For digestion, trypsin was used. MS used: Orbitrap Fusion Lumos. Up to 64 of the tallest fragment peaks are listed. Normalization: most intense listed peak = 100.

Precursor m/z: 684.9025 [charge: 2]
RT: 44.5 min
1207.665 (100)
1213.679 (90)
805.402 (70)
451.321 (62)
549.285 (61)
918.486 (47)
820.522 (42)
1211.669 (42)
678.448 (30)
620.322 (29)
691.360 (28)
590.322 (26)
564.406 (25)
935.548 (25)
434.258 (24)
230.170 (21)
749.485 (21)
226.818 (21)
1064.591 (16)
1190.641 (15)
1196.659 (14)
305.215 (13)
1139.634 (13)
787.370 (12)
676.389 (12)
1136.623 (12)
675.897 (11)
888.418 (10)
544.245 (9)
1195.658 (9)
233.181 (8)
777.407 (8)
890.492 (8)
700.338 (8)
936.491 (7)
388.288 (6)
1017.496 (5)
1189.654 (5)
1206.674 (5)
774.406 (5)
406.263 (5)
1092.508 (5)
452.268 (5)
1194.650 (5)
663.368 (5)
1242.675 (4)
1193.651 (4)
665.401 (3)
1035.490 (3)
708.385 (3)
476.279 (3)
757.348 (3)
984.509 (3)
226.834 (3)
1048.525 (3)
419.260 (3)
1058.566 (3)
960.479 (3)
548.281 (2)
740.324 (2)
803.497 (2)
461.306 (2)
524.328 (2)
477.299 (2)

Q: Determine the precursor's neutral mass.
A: The value is 1367.790 Da, the product of (m/z − 1.00728) and 2.

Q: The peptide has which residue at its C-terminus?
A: Lysine, written K.

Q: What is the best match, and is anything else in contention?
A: [TMTpro]-EN[Deamidated]AANIK[TMTpro]
Confidence: high, 99%

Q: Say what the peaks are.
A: 305.22 tag ion, 406.26 a1, 434.26 b1, 451.32 y1, 549.29 b2, 564.41 y2, 620.32 b3, 663.37 a4, 675.90 precursor-H2O++, 676.39 precursor-NH3++, 678.45 y3, 691.36 b4, 749.49 y4, 777.41 a5, 803.50 y5-NH3, 805.40 b5, 820.52 y5, 890.49 a6, 918.49 b6, 935.55 y6

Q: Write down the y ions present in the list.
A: y1, y2, y3, y4, y5 and y6.

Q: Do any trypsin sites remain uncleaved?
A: No missed cleavages.